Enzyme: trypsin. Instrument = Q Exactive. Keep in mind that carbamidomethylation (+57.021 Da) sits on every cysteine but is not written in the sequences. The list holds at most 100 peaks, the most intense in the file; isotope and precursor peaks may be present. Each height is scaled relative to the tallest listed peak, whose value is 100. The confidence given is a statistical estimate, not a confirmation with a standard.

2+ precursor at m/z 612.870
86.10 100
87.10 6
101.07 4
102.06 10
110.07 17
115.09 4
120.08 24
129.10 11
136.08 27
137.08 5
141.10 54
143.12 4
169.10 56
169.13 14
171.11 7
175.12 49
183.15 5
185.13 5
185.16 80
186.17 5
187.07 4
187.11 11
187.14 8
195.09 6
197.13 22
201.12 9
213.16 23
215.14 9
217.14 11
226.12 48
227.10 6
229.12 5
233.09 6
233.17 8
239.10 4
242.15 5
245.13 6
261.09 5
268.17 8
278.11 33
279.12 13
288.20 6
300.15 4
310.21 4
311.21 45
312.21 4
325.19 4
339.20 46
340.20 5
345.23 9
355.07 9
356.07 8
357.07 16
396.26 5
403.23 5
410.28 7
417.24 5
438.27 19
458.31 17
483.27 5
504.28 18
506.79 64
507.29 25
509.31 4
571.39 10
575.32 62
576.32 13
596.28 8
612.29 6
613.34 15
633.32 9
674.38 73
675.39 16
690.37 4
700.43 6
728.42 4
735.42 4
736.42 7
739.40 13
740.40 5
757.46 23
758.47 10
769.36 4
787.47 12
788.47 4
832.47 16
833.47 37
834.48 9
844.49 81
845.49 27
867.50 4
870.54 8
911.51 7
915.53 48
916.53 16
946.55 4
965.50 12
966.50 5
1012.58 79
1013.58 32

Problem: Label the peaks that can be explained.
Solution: 175.12 is y1 +R | 403.23 is y3 +LD | 504.28 is y4 +T | 575.32 is y5 +A | 674.38 is y6 +V | 787.47 is y7 +L | 844.49 is y8 +G | 915.53 is y9 +A | 1012.58 is y10 +P | 506.79 is y10 2+ | 213.16 is b2 +VI | 310.21 is b3 +P | 438.27 is b5 +AG | 185.16 is a2 | 410.28 is a5 | 141.10 is int PA-CO | 143.12 is int GL-CO | 169.10 is int PA | 171.11 is int GL | 187.14 is int TL-CO | 197.13 is int TL-H2O | 201.12 is int LD-CO | 215.14 is int TL | 226.12 is int PAG | 229.12 is int LD | 242.15 is int AGL | 339.20 is int IPAG | 509.31 is int PAGLVA | 86.10 is Imm-L/I | 87.10 is Imm-L/I isotope | 186.17 is a2 isotope | 340.20 is int IPAG isotope | 507.29 is y10 2+ isotope | 576.32 is y5 isotope | 675.39 is y6 isotope | 788.47 is y7 isotope | 845.49 is y8 isotope | 916.53 is y9 isotope | 1013.58 is y10 isotope

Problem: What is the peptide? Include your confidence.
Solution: VIPAGLVATLDR
ID confidence: 99%
Likely interfering peptide: KPAVIDDPELGEIIAVR (3+, m/z 612.35): 345.23 is y3 | 396.26 is b4 | 458.31 is y4 | 571.39 is y5 | 700.43 is y6 | 739.40 is b7 | 757.46 is y7 | 870.54 is y8 | 965.50 is b9